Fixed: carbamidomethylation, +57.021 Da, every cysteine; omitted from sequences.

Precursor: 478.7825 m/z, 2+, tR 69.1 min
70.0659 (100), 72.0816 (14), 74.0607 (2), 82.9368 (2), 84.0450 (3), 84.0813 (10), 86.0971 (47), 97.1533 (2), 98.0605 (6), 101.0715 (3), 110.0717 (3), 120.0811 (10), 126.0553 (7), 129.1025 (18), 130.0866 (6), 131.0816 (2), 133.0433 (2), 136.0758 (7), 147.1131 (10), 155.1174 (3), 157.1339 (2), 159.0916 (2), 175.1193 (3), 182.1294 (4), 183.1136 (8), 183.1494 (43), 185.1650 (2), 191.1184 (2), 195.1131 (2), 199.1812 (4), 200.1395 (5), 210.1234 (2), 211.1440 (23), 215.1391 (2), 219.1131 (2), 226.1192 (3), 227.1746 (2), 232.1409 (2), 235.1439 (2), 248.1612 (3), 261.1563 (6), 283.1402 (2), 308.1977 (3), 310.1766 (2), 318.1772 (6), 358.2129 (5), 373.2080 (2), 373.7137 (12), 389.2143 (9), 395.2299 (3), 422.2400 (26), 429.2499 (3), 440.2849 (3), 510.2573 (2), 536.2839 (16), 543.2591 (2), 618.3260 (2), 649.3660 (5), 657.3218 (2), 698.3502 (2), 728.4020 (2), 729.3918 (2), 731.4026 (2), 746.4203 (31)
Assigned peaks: y1 (147.1131), y2 (261.1563), y3 (318.1772), y4 (389.2143), y4++ (195.1131), y5 (536.2839), y6 (649.3660), y7 (746.4203), y7++ (373.7137), y8++ (422.2400), b2 (211.1440), b3 (308.1977), y1-H2O (129.1025), y1-NH3 (130.0866), y7-NH3 (729.3918), a2 (183.1494), internal-FA-CO (191.1184), internal-FA (219.1131), internal-PIF (358.2129), internal-PIFA (429.2499), imm. P (70.0659), imm. K-NH3 (84.0813), imm. L/I (86.0971), imm. F (120.0811)
Peptide: LPPIFAGNK
Confidence: 99%
Modified residues: none
Formula: C46H73N11O11
Error: +1.4 ppm
Bonds covered: 8 of 8
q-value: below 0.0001
Measured neutral mass: 955.550 Da
Stretches of unproven order: none

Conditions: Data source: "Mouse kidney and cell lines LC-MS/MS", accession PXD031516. The sample comes from Mus musculus. Sample details: genotype: wild type. Digestion of the proteins employed trypsin. Which fragmentation method? HCD.